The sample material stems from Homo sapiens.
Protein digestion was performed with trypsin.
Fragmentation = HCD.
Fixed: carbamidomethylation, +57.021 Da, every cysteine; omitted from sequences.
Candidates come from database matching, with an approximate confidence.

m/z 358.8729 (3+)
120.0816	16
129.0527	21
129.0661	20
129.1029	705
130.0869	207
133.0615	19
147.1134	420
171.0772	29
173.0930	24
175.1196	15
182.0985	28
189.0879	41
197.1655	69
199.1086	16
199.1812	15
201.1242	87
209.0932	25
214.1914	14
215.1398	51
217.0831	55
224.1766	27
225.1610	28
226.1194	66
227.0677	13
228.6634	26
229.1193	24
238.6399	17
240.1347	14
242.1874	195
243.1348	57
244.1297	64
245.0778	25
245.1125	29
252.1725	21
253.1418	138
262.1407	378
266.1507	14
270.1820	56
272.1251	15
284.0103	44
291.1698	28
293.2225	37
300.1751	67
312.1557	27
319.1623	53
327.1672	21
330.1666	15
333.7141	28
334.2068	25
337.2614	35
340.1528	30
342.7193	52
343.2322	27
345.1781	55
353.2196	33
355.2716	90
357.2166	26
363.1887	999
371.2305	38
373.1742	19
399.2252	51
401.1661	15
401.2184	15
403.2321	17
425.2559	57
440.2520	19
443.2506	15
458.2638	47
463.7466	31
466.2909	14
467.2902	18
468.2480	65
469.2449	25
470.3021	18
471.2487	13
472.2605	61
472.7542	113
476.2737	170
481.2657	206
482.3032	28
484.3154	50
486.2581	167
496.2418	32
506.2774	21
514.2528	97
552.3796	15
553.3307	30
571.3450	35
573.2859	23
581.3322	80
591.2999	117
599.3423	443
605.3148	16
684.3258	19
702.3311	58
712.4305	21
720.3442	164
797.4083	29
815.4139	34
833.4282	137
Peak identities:
* 129.1029 = y1-H2O
* 130.0869 = y1-NH3
* 147.1134 = y1
* 173.0930 = y3-H2O++
* 182.0985 = y3++
* 189.0879 = int(TD-CO)
* 201.1242 = int(DI-CO)
* 214.1914 = a2
* 215.1398 = int(IT)
* 217.0831 = int(TD)
* 224.1766 = b2-H2O
* 225.1610 = b2-NH3
* 227.0677 = int(ED-H2O)
* 229.1193 = int(DI)
* 238.6399 = y4++
* 242.1874 = b2
* 243.1348 = int(IE)
* 244.1297 = y2-H2O
* 245.0778 = int(ED)
* 245.1125 = y2-NH3
* 262.1407 = y2
* 291.1698 = b5-H2O++
* 300.1751 = b5++
* 312.1557 = int(DIT-H2O)
* 330.1666 = int(DIT)
* 337.2614 = b3-H2O
* 345.1781 = y3-H2O
* 353.2196 = int(KIE-H2O)
* 355.2716 = b3
* 363.1887 = y3
* 371.2305 = int(KIE)
* 458.2638 = y4-H2O
* 467.2902 = b4-NH3
* 471.2487 = int(IEDI)
* 472.2605 = y8-H2O++
* 472.7542 = y8-NH3++
* 476.2737 = y4
* 481.2657 = y8++
* 484.3154 = b4
* 486.2581 = int(KIED)
* 571.3450 = a5
* 573.2859 = y5-H2O
* 581.3322 = b5-H2O
* 591.2999 = y5
* 599.3423 = b5
* 702.3311 = y6-H2O
* 712.4305 = b6
* 720.3442 = y6
* 815.4139 = y7-H2O
* 833.4282 = y7
Possible sequences:
1. LKIEDITDK (99%)
Chemical formula: C47H83N11O17
Calculated monoisotopic mass: 1073.5968 Da
Mass error: +0.0 ppm
Bonds covered: 8 of 8
Source protein: Dehydrogenase/reductase SDR family member 9 (DHRS9, Q9BPW9)
Residues: 22-30
Order taken from the database: none